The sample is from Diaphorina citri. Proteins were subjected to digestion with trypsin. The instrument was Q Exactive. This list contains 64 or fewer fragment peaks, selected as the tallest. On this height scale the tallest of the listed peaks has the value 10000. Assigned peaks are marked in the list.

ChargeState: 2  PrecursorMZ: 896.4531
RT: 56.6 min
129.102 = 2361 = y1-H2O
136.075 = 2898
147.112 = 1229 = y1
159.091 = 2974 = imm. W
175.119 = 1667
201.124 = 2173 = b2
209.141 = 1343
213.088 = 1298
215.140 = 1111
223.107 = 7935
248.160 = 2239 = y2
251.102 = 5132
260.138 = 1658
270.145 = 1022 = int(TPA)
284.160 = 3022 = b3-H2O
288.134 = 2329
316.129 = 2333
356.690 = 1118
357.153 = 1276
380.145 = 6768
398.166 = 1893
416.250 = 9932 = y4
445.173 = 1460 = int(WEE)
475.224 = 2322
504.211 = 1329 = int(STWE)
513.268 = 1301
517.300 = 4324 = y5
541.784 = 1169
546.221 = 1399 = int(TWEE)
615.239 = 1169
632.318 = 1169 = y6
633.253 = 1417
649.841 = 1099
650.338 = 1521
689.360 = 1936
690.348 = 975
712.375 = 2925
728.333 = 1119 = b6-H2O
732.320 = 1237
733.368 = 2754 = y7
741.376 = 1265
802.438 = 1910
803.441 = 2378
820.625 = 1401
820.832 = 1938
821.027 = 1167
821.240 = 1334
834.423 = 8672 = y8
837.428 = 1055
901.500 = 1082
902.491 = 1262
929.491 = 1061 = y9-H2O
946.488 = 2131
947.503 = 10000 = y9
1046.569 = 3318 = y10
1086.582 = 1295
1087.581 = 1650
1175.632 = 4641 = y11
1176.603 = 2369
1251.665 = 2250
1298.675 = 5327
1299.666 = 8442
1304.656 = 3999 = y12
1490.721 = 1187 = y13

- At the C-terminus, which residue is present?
  That is lysine (K).

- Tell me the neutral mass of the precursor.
  Computed: 1790.892 Da. Method: (m/z − 1.00728) × 2.

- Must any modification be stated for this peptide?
  Nope.

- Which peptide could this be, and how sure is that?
  ISTWEEVLTTDTPATK (confidence 99%)

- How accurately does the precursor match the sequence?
  Taking 896.4542 as the calculated m/z, the error equals -1.2 ppm.

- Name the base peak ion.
  The peak at m/z 947.503 is y9: the last 9 residues (LTTDTPATK), charge 1+.

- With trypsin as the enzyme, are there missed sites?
  No, none.